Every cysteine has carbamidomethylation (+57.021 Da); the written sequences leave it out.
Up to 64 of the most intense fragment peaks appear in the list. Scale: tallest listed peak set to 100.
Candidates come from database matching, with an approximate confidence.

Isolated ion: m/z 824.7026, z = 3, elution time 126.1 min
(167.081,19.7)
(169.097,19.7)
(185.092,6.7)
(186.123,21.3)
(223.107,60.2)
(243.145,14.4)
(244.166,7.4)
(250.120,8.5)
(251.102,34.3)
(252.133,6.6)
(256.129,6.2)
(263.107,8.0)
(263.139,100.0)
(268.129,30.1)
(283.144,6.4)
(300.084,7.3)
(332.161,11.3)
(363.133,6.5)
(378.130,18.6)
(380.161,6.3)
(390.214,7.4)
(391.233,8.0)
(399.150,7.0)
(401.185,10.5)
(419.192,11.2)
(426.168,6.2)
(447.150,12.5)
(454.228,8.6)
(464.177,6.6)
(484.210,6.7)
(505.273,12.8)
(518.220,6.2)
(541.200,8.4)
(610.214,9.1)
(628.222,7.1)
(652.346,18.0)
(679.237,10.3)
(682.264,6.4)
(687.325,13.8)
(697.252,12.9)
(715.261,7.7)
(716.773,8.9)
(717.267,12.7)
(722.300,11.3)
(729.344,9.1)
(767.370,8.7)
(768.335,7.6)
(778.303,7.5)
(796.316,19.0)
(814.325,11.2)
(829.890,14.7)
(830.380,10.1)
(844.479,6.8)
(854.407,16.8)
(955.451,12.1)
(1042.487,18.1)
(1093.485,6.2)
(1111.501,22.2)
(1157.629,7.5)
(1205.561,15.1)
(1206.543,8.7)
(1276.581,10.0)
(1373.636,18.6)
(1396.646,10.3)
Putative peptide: SYFDDSVPSTPAYSTSDFGGKPF
P(correct): 99%
Elemental formula: C113H154N24O39
Theoretical neutral mass: 2471.0805 Da
Measured neutral mass: 2471.086 Da
Specificity: one end was not made by the enzyme
Residues whose order the peaks leave open: S1-Y2, F3-D5, P8-T10, P22-F23
Peak assignments: int. PS-18 = 167.081; int. PA = 169.097; int. PS = 185.092; int. GK = 186.123; a2 = 223.107; int. GGK = 243.145; b2 = 251.102; y2 = 263.139; int. PAY = 332.161; int. FDD = 378.130; b3-18 = 380.161; int. FGGK = 390.214; y3 = 391.233; y8-17^2 = 419.192; int. YFD = 426.168; int. PSTPA = 454.228; y5 = 505.273; b5-18 = 610.214; b5 = 628.222; y6 = 652.346; y13^2 = 687.325; b6-18 = 697.252; b6 = 715.261; y14-17^2 = 729.344; y7 = 767.370; b7-18 = 796.316; b7 = 814.325; y16^2 = 829.890; y8 = 854.407; y9 = 955.451; y10 = 1042.487; y21^2 = 1111.501; y11 = 1205.561; y12 = 1276.581; y13 = 1373.636

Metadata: The material is from Arabidopsis thaliana. Enzymatic digestion was performed using trypsin.